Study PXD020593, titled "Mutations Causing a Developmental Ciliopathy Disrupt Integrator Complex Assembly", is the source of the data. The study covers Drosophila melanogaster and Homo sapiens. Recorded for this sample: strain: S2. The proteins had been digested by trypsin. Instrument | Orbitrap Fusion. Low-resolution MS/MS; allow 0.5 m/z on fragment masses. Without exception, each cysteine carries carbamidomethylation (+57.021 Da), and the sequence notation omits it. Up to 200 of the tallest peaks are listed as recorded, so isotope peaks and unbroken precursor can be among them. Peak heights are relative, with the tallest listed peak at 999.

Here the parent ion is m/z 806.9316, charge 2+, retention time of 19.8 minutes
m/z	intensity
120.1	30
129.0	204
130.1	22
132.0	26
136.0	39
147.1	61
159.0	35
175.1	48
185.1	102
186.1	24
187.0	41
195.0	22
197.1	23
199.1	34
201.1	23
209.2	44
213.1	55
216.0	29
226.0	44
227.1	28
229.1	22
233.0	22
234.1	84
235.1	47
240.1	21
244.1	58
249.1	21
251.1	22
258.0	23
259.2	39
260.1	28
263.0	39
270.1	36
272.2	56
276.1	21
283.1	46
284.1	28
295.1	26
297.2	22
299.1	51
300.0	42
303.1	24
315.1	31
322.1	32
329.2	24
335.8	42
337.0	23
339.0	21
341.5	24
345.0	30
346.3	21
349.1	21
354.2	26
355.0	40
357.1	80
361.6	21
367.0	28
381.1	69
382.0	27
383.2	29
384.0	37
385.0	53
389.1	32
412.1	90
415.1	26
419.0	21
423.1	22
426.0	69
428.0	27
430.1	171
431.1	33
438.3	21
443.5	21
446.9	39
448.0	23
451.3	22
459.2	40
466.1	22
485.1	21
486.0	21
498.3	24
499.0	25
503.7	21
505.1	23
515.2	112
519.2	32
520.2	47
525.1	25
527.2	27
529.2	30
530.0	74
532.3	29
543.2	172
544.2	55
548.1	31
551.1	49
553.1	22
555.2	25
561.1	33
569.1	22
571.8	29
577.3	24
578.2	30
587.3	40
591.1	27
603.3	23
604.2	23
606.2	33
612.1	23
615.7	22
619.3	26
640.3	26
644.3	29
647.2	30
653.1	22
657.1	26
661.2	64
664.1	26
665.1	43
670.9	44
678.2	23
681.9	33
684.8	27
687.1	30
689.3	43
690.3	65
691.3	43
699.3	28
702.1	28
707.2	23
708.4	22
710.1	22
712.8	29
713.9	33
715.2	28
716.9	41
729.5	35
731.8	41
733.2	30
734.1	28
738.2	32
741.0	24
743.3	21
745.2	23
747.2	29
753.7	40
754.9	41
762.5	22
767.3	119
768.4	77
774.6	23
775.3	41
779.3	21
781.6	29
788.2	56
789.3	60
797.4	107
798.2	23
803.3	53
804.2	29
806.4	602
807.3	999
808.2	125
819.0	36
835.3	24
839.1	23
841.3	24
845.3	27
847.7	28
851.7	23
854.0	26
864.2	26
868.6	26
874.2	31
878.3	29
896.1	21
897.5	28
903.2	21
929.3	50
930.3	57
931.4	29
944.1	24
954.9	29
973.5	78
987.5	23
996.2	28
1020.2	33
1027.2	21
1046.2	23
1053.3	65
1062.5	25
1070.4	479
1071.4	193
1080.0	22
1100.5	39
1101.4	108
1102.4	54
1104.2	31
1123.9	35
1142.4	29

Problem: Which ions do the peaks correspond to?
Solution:
- 175.1: y1 +R
- 272.2: y2 +P
- 385.0: y3 +I
- 587.3: y5 +TT
- 803.3: y7 +TD
- 973.5: y9 +GL
- 1070.4: y10 +P
- 187.0: b2 +GE
- 315.1: b3 +K
- 430.1: b4 +D
- 543.2: b5 +I
- 640.3: b6 +P
- 412.1: b4-H2O
- 159.0: a2
- 515.2: a5
- 431.1: b4 iso1
- 544.2: b5 iso1
- 804.2: y7 iso1
- 1071.4: y10 iso1

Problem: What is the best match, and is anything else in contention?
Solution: GEKDIPGLTDTTIPR
Chance of being right: 99%

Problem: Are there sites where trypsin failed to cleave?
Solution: After K3; 1 in total.

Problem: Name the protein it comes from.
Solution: Small ribosomal subunit protein eS6 (RpS6, P29327, Drosophila melanogaster), residues 117 to 131 (shared; other genes: 1).

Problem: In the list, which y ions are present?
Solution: y1, y2, y3, y5, y7, y9 and y10.

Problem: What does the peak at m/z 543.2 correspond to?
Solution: For m/z 543.2, the assignment is b5: the first 5 residues (GEKDI), charge 1+.